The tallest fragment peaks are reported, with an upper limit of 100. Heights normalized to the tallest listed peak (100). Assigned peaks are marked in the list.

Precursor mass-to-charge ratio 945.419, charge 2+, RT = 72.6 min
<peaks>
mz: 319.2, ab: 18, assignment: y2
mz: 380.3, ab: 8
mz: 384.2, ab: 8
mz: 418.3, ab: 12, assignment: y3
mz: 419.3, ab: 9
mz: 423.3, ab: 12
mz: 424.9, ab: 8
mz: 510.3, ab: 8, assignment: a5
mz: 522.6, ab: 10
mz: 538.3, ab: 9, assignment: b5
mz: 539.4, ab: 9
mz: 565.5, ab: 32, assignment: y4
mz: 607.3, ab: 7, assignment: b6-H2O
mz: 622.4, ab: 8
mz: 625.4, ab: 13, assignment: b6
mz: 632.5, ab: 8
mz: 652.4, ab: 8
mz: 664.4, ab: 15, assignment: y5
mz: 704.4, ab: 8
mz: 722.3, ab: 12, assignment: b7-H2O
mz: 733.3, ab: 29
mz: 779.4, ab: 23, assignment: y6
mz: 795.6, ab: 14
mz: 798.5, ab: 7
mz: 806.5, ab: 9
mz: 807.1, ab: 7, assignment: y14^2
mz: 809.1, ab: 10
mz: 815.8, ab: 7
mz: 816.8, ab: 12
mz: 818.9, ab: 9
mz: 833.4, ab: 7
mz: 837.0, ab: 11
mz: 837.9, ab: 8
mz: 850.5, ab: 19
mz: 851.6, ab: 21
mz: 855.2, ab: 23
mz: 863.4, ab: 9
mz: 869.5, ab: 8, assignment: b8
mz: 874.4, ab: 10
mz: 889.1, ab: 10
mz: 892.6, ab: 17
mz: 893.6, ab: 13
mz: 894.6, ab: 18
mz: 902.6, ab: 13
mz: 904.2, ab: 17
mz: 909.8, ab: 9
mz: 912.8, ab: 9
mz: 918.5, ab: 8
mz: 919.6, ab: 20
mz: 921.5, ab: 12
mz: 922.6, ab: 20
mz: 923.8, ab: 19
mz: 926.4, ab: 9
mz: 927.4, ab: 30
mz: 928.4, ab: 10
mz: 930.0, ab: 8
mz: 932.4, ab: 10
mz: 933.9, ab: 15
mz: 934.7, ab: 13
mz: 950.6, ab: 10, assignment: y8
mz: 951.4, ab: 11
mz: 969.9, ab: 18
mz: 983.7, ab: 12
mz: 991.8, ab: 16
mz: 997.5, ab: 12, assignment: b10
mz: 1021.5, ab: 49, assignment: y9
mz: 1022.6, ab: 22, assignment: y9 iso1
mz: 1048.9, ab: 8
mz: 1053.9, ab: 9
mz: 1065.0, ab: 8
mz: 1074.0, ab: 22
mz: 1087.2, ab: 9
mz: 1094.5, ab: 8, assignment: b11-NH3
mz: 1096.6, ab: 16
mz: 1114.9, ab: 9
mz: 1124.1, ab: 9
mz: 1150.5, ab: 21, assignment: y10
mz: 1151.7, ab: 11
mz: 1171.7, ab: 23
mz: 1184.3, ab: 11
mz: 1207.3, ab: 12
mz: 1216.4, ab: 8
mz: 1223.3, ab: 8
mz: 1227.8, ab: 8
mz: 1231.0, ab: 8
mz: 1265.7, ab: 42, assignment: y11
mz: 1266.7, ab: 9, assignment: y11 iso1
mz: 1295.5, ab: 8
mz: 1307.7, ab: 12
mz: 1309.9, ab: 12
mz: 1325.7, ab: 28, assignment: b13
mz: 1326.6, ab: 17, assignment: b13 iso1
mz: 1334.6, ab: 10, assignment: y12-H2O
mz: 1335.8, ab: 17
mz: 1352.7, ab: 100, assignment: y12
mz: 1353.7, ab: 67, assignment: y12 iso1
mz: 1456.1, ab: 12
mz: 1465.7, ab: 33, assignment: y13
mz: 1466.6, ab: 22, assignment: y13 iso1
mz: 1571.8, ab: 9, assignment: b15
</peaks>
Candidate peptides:
- GYGFISDEAGNDVFVHY, 99%
Elemental formula: C87H116N20O28 | Calculated mass: 1888.8268 Da | Bond coverage: 13 of 16 | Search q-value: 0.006 | Species: Butyrivibrio fibrisolvens | Termini: one end was not made by the enzyme | Residues whose order the peaks leave open: G1-G3, H16-Y17

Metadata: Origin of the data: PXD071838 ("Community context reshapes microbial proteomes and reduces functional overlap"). The protein sample was treated with trypsin for digestion. Frag. method: CID. MS2 resolution: low (0.5 m/z tolerance).